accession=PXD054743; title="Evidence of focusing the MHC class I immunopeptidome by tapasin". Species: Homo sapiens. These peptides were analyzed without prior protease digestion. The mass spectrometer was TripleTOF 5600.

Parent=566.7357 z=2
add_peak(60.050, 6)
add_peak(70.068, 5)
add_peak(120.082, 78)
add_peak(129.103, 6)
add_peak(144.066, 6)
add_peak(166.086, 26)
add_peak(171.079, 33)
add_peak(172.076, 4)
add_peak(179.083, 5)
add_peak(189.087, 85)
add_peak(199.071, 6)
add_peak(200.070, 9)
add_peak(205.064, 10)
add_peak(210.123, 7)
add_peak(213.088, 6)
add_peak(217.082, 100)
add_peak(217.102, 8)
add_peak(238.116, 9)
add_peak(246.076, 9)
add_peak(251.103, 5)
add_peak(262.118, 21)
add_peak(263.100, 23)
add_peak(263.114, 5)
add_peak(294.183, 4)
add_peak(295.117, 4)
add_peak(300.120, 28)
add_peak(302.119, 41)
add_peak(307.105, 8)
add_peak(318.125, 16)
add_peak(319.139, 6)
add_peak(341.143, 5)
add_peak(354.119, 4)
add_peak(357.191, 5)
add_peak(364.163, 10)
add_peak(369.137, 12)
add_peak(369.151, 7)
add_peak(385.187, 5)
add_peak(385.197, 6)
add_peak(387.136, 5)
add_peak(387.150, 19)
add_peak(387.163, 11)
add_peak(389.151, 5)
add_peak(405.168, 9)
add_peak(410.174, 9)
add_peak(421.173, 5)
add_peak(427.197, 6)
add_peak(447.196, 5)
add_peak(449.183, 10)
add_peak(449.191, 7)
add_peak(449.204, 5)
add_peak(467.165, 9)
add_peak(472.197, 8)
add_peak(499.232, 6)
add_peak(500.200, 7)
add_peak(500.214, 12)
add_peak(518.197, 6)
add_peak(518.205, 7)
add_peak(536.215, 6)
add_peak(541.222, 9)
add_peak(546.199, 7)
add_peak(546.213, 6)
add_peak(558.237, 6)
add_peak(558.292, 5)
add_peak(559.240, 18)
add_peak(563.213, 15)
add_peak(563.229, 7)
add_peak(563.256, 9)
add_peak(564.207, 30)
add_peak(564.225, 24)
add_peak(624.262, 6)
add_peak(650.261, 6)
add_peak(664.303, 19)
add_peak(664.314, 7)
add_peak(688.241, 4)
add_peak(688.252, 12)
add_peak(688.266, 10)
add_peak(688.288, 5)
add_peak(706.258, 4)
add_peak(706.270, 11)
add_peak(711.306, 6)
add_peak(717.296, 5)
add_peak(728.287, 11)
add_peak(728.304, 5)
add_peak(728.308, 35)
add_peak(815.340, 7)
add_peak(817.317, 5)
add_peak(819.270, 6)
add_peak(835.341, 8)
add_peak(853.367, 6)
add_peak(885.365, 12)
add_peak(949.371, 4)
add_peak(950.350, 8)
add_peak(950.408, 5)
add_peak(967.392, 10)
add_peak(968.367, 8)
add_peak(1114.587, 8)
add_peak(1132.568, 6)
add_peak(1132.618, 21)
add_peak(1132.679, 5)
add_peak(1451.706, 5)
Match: SETSPGM(+15.99)FNF
Estimated probability: 95%
Precursor mass error: +2.3 ppm; Explained intensity: 53%; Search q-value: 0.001; From protein: Dermokine (DMKN, Q6E0U4); Protein positions: 348-357; Organism: Homo sapiens; Precursor neutral mass: 1131.457 Da
Ion assignments: 120.082: imm F; 166.086: y1; 189.087: a2; 199.071: b2-H2O; 205.064: internal GM(+15.99); 217.082: b2; 262.118: y2-H2O; 263.100: y2-NH3; 300.120: b3-H2O; 302.119: internal PGM(+15.99); 318.125: b3; 387.150: b4-H2O; 389.151: internal SPGM(+15.99); 405.168: b4; 410.174: y3-NH3; 427.197: y3; 449.183: internal PGM(+15.99)F; 541.222: b6-H2O; 559.240: b6; 563.229: internal PGM(+15.99)FN; 664.314: y6-CH4SO; 688.266: b7-H2O; 706.270: b7; 728.308: y6; 815.340: y7; 835.341: b8-H2O; 949.371: b9-H2O; 950.350: b9-NH3; 967.392: b9